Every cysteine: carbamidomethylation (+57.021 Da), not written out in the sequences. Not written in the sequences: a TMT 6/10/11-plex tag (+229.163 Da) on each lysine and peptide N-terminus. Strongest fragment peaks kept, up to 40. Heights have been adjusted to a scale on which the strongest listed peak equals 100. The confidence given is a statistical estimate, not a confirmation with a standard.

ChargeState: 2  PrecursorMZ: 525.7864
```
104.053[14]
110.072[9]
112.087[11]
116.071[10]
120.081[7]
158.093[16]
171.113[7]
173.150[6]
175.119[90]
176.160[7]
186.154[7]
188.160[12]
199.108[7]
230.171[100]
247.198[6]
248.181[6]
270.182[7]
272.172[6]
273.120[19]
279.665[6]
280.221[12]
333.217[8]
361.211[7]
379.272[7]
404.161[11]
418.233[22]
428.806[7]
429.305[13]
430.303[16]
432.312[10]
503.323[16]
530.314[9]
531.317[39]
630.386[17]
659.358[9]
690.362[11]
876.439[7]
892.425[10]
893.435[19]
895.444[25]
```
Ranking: {"MGLVMDR": "secure"}
PTMs: only the fixed ones
Calculated monoisotopic mass: 1049.5565 Da
Precursor error: +1.7 ppm
Protein: Heterogeneous nuclear ribonucleoprotein M (Hnrnpm, Q9D0E1)
Protein positions: 436-442
Protein's organism: Mus musculus
Observed mass: 1049.558 Da
Stretches of unproven order: M5-D6
Fragment matches:
175.119,y1
690.362,y6
361.211,b1
418.233,b2
531.317,b3
630.386,b4
158.093,y1-NH3
273.120,y2-NH3
404.161,y3-NH3
333.217,a1
503.323,a3
171.113,internal GL
270.182,internal GLV
104.053,imm. M
112.087,imm. R-NH3
230.171,whole tag

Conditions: Source organism: Mus musculus. The study asks how a stem-loop in the 5' UTR of mouse Hoxa9 mRNA recruits ribosomes through rRNA expansion segment ES9S. RNA-protein complexes were pulled down with 4xS1m-aptamer fusion RNAs (Hoxa9 elements P3 and P4 in C3H/10T1/2 cell lysate; Hoxa9 IRES180 and an unrelated viral IRES in E11.5 embryo lysate) against an aptamer-only control, and quantified by TMT 6plex. The sample: strain: C3H/10T1/2; material: cell lysate; extract: 4xS1m aptamer RNA pulldown, RNase A eluate. Peptides were generated by digestion with trypsin. How were the spectra acquired? On LTQ Orbitrap Elite, using HCD.